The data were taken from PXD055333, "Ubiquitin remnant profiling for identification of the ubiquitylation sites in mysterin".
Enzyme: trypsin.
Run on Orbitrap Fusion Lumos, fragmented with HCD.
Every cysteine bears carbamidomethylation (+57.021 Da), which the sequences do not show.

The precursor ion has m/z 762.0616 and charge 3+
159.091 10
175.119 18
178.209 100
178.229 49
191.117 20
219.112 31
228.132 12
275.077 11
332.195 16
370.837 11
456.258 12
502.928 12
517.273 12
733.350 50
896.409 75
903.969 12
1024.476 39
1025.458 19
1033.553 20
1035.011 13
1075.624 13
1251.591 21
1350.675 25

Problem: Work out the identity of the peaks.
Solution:
y1: 175.12
y4: 517.27
y6: 733.35
y7: 896.41
y8: 1024.48
y10: 1251.59
y11: 1350.68
y16^2: 1033.55
b2: 219.11
b3: 332.20
a2: 191.12
NL internal: 228.13
NK(+114.04)V internal: 456.26

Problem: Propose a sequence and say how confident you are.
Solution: AFLFNK(+114.04)VVNLQYSEVQDR, probability 99%